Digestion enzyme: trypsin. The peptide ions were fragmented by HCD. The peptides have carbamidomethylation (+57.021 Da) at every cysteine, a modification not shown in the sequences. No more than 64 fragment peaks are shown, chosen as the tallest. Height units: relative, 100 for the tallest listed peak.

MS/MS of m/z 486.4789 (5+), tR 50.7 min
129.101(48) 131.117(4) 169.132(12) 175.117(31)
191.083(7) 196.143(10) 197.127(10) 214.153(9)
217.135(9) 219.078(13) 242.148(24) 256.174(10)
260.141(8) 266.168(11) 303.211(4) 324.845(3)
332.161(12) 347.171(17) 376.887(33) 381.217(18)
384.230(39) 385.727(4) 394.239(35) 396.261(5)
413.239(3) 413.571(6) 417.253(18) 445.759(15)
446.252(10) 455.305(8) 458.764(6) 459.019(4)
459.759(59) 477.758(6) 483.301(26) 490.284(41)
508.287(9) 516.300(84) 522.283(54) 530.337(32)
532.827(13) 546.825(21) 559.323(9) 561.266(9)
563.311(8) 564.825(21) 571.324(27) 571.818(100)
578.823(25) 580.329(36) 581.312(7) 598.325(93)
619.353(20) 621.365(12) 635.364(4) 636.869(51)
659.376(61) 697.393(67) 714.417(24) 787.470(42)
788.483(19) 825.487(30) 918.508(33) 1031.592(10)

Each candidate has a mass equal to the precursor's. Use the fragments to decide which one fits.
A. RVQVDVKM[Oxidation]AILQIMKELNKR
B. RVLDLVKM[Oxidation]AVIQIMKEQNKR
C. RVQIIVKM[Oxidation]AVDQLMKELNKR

Chosen: A (RVQVDVKM[Oxidation]AILQIMKELNKR). Number of matched b and y ions: 23 for A, 4 for B and 15 for C.

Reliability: firm, 99%
Fragment assignments: 175.12: y1; 303.21: y2; 417.25: y3; 530.34: y4; 659.38: y5; 787.47: y6; 394.24: y6^2; 918.51: y7; 459.76: y7^2; 1031.59: y8; 516.30: y8^2; 580.33: y9^2; 636.87: y10^2; 256.17: b2; 384.23: b3; 483.30: b4; 598.33: b5; 697.39: b6; 825.49: b7; 324.85: b8^3; 522.28: b9^2; 578.82: b10^2; 635.36: b11^2; 385.73: y6-17^2; 571.32: y9-18^2; 571.82: y9-17^2; 477.76: b8-18^2; 455.31: a4; 191.08: internal-M[Oxidation]A-28; 214.15: internal-LQ-28; 219.08: internal-M[Oxidation]A; 242.15: internal-LQ; 260.14: internal-MK; 332.16: internal-M[Oxidation]AI; 347.17: internal-KM[Oxidation]A